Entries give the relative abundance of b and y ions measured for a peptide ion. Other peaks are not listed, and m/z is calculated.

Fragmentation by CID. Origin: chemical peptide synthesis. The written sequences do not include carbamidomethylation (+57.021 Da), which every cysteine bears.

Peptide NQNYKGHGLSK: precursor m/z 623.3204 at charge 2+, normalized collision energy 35
598.331=100.0(y6) 541.309=69.0(y5) 1003.532=66.8(y9) 726.426=49.4(y7) 550.268=48.5(b10^2+) 1012.496=44.4(b9) 889.489=40.4(y8) 404.250=35.7(y4) 502.270=34.8(y9^2+) 520.215=34.8(b4)
842.390=31.2(b7) 566.299=26.8(y10^2+) 243.109=25.4(b2) 450.210=23.5(b8^2+) 234.145=22.3(y2) 1099.528=20.9(b10) 357.152=18.3(b3) 899.412=9.7(b8) 705.331=8.2(b6) 506.752=7.9(b9^2+)
347.229=6.9(y3) 445.248=5.9(y8^2+) 648.310=5.5(b5) 421.699=2.6(b7^2+) 363.716=1.7(y7^2+) 271.158=1.7(y5^2+) 1131.591=0.7(y10) 353.169=0.4(b6^2+)

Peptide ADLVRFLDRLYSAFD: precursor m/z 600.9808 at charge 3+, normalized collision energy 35
834.449=100.0(b14^2+) 760.915=57.2(b13^2+) 681.880=8.1(b11^2+) 281.113=5.7(y2) 725.396=4.3(b12^2+) 439.182=2.5(y4) 807.936=2.1(y13^2+) 543.806=1.8(b9^2+) 751.394=0.9(y12^2+) 986.458=0.5(y8)
352.150=0.5(y3) 701.859=0.5(y11^2+) 702.393=0.4(b6) 408.242=0.4(b7^2+) 550.275=0.3(y9^2+) 465.756=0.3(b8^2+) 555.325=0.3(b5) 715.330=0.3(y6) 930.504=0.3(b8) 865.449=0.2(y14^2+)
300.155=0.2(b3) 399.224=0.2(b4) 187.071=0.2(b2) 436.219=0.1(y7^2+) 871.431=0.1(y7) 278.166=0.1(b5^2+) 1099.542=0.1(y9) 1086.605=0.1(b9) 1199.690=0.1(b10)

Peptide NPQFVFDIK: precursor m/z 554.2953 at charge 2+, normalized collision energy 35
497.274=100.0(y8^2+) 848.394=36.5(b7) 768.429=35.6(y6) 260.197=33.3(y2) 522.292=29.1(y4) 621.361=22.7(y5) 448.747=14.9(y7^2+) 375.224=12.9(y3) 896.488=10.4(y7) 586.298=8.6(b5)
340.162=7.8(b3) 487.230=7.2(b4) 961.478=7.1(b8) 733.367=5.5(b6) 212.103=2.8(b2) 311.184=0.9(y5^2+) 993.540=0.7(y8) 384.718=0.3(y6^2+)

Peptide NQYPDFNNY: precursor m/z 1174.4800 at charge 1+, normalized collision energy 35
769.315=100.0(y6) 932.378=48.9(y7) 993.406=9.7(b8) 765.320=9.1(b6) 879.363=5.9(b7) 1060.437=3.1(y8) 406.172=2.6(b3) 618.252=1.6(b5) 557.235=1.5(y4) 503.225=0.5(b4)
410.167=0.5(y3) 672.262=0.4(y5)

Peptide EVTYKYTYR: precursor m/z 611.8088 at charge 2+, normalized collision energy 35
497.753=100.0(y7^2+) 730.388=64.8(y5) 547.287=35.6(y8^2+) 439.230=32.8(y3) 893.452=32.8(y6) 994.499=32.7(y7) 447.229=19.3(y6^2+) 365.698=10.3(y5^2+) 338.182=6.8(y2) 330.166=4.9(b3)
784.388=4.0(b6) 229.118=3.9(b2) 1048.499=2.5(b8) 493.229=2.1(b4) 885.435=1.5(b7) 621.324=1.4(b5) 175.119=1.4(y1) 1093.568=0.2(y8) 301.650=0.2(y4^2+) 311.166=0.1(b5^2+)
443.221=0.1(b7^2+)